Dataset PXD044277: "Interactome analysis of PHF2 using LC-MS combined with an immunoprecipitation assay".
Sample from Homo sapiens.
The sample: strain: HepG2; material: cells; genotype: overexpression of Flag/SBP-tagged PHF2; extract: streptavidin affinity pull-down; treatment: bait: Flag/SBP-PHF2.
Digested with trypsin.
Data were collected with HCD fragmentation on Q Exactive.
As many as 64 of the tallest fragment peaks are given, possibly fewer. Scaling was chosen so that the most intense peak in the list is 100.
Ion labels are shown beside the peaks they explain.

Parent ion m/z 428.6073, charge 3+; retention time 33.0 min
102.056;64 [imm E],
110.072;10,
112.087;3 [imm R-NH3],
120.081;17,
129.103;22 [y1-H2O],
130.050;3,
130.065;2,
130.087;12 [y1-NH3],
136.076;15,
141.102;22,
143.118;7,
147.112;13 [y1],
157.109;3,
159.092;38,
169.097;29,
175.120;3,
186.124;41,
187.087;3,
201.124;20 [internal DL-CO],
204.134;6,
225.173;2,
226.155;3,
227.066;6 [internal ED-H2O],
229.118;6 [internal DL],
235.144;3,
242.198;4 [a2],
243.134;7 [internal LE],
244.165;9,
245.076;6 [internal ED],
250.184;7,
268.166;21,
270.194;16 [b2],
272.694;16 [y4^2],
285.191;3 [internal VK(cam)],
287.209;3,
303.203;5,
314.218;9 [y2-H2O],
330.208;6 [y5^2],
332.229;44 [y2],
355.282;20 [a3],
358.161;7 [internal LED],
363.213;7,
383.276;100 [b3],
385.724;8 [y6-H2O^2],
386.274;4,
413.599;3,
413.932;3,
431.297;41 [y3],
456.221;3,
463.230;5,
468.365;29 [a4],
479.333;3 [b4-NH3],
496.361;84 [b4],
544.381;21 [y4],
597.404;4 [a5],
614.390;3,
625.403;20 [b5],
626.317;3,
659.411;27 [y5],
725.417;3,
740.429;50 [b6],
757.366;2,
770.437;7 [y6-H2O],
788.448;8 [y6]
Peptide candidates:
  RLLLEDLVK(cam)K, 0.75